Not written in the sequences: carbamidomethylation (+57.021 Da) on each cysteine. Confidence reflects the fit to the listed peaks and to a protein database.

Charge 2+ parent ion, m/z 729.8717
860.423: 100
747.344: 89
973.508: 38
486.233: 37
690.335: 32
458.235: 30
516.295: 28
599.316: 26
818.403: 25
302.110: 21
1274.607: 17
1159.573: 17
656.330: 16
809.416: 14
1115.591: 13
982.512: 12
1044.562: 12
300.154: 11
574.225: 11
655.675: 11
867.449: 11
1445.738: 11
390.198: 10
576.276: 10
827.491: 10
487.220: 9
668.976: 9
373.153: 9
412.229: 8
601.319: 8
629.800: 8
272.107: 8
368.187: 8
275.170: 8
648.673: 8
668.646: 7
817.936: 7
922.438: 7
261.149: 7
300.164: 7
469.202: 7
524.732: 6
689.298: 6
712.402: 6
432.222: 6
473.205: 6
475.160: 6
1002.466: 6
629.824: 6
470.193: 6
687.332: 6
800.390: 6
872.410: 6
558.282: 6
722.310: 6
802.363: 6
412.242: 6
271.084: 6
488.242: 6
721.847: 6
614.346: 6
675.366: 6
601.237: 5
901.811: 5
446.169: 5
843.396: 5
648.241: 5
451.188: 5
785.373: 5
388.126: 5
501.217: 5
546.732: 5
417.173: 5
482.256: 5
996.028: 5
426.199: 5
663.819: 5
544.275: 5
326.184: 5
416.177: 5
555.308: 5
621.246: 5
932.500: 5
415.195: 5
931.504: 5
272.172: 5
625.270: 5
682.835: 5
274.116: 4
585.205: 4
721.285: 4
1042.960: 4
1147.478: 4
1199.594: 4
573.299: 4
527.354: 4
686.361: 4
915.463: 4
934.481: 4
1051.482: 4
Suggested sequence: IADWIIGNWENK (firm, 99%)
Modified residues: none; Molecular formula: C68H99N17O19; Explained intensity: 39%; Bond coverage: 7 of 11; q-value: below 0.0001; Source protein: DUF6265 domain-containing protein (SAMN05444388_10528, A0A1M5NKP7); Residues: 30-41; Organism: Flavobacterium johnsoniae; Precursor neutral mass: 1457.729 Da
Assignments: b3 300.15, y3 390.20, internal-DWI 415.20, a4 458.24, b4 486.23, y4 576.28, b5 599.32, b6 712.40, y6 747.34, y7-NH3 843.40, y7 860.42, y8 973.51, y9 1159.57, y10 1274.61

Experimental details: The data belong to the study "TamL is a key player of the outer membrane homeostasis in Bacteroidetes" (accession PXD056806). The sample was taken from Flavobacterium johnsoniae. The digesting enzyme was trypsin. The instrument used was timsTOF Pro.